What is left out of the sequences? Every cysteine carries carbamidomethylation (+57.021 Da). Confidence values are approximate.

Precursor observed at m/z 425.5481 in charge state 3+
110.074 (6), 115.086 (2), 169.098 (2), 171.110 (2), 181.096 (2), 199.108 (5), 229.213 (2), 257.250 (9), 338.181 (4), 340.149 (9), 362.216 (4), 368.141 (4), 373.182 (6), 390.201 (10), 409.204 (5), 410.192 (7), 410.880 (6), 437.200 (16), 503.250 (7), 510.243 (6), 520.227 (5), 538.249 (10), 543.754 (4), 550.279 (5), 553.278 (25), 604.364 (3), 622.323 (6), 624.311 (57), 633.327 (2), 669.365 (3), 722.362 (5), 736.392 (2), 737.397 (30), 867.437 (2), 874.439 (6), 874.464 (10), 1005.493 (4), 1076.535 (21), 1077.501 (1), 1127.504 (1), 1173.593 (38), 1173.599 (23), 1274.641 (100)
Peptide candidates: {"TPAMHIAYQSR": "99%"}
Formula: C55H87N17O16S
Calculated monoisotopic mass: 1273.6237 Da
Mass error: -1.0 ppm
Protein match: Actin-like protein 7A (ACTL7A, A0A8D1FNL3)
Protein positions: 197-207
Precursor neutral mass: 1273.622 Da
Order not shown by the fragments: Y8-R11
Marked peaks: {"110.074": "imm. H", "169.098": "internal-PA", "171.110": "a2", "181.096": "b2-H2O", "199.108": "b2", "373.182": "y3-NH3", "437.200": "internal-PAMH", "503.250": "y8^2", "520.227": "b5-H2O", "538.249": "b5", "550.279": "internal-PAMHI", "553.278": "y4", "624.311": "y5", "633.327": "b6-H2O", "722.362": "b7", "737.397": "y6", "874.464": "y7", "1005.493": "y8", "1076.535": "y9", "1173.593": "y10", "1274.641": "precursor"}

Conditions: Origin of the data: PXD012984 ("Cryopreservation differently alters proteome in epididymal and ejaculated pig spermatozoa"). Species sampled: Sus scrofa domesticus. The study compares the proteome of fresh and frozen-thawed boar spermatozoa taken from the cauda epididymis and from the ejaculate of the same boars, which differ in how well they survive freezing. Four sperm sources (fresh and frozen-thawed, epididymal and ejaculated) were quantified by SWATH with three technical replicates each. Proteins were digested with trypsin. For these measurements the instrument was TripleTOF 5600.